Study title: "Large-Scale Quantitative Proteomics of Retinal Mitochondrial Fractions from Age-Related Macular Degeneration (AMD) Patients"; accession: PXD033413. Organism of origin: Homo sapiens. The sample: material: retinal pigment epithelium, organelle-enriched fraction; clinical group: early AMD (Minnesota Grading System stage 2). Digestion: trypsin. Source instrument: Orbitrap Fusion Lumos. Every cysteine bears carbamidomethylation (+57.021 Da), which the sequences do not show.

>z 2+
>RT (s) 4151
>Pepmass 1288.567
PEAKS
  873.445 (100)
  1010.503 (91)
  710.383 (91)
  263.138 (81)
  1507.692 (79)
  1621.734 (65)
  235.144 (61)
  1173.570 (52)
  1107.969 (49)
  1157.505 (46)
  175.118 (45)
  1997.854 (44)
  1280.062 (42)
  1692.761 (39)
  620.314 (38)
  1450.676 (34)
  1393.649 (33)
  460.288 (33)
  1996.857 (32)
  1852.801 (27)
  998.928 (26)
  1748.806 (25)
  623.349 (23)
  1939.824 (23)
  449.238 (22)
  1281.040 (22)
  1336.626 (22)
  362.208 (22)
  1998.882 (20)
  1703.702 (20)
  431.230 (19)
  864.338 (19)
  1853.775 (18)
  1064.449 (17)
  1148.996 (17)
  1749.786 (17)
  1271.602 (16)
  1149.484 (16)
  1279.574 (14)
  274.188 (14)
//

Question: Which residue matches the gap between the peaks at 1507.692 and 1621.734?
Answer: Between the peaks lies a gap of 114.042, matching asparagine (N), for which the residue mass is 114.043.

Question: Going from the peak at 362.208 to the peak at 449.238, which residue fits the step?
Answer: The observed gap, 87.030, agrees with the residue mass of serine (S), 87.032.

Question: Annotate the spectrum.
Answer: 175.118: y1, 235.144: a2, 263.138: b2, 274.188: y2, 362.208: b3, 431.230: b4-H2O, 449.238: b4, 460.288: y4, 623.349: y5, 710.383: y6, 873.445: y7, 998.928: y18++, 1010.503: y8, 1064.449: y19++, 1107.969: y20++, 1148.996: y21-NH3++, 1157.505: y21++, 1173.570: y9, 1279.574: parent-H2O++, 1280.062: parent-NH3++, 1336.626: y10, 1393.649: y11, 1450.676: y12, 1507.692: y13, 1621.734: y14, 1692.761: y15, 1703.702: b16, 1852.801: y16, 1939.824: y17, 1996.857: y18, 1997.854: y18 M+1

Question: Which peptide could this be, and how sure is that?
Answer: YVVSMGSCANGGGYYHYSYSVVR (firm)

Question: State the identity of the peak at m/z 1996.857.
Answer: m/z 1996.857: y18, the last 18 residues (GSCANGGGYYHYSYSVVR), charge 1+.

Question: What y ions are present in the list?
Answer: y1, y2, y4, y5, y6, y7, y8, y9, y10, y11, y12, y13, y14, y15, y16, y17, y18, y19, y20 and y21.

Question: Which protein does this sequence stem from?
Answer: NADH dehydrogenase [ubiquinone] iron-sulfur protein 7, mitochondrial (NDUFS7, O75251), residues 146 to 168.

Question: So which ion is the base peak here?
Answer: The peak at m/z 873.445 belongs to y7, i.e. the last 7 residues (YSYSVVR), charge 1+.